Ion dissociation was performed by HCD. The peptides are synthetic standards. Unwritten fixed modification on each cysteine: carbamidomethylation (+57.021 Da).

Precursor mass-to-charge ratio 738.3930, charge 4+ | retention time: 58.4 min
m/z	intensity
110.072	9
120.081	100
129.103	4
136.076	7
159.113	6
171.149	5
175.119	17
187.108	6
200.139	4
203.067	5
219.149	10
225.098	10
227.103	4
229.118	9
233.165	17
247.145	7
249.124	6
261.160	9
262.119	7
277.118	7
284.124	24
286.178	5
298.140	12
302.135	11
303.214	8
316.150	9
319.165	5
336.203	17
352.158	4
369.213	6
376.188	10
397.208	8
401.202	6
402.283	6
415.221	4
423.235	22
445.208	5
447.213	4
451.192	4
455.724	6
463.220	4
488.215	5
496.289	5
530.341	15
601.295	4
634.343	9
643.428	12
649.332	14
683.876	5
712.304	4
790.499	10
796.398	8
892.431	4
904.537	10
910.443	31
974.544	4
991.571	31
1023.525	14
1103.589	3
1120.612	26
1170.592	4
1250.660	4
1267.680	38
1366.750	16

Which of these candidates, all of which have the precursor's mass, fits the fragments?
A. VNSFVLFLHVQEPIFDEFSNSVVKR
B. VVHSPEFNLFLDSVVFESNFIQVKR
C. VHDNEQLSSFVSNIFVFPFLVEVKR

B, peptide VVHSPEFNLFLDSVVFESNFIQVKR.

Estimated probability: 99%
Matched peaks:
- 110.07: immonium H
- 120.08: immonium F
- 159.11: int SV-CO
- 171.15: a(2)
- 175.12: y(1)
- 187.11: int SV
- 203.07: int DS
- 219.15: int VF-CO
- 225.10: int HS
- 227.10: int PE
- 229.12: int LD
- 233.17: int LF-CO
- 247.15: int VF
- 249.12: int EF-CO
- 261.16: int LF
- 262.12: int FN
- 277.12: int EF
- 284.12: int DSV-H2O
- 286.18: int SVV
- 298.14: int LDS-H2O
- 302.14: int DSV
- 303.21: y(2)
- 316.15: int LDS
- 336.20: b(3)
- 376.19: int FLD
- 401.20: int DSVV
- 402.28: y(3)
- 415.22: int LDSV
- 423.24: b(4)
- 447.21: b(8)-NH3^2+
- 451.19: int HSPE
- 455.72: b(8)^2+
- 463.22: int FLDS
- 488.22: int PEFN
- 496.29: y(8)^2+
- 530.34: y(4)
- 601.30: int PEFNL
- 634.34: y(10)^2+
- 643.43: y(5)
- 649.33: b(6)
- 683.88: y(11)^2+
- 790.50: y(6)
- 796.40: b(7)
- 892.43: b(8)-H2O
- 904.54: y(7)
- 910.44: b(8)
- 974.54: y(8)-NH3
- 991.57: y(8)
- 1023.53: b(9)
- 1103.59: y(9)-NH3
- 1120.61: y(9)
- 1170.59: b(10)
- 1250.66: y(10)-NH3
- 1267.68: y(10)
- 1366.75: y(11)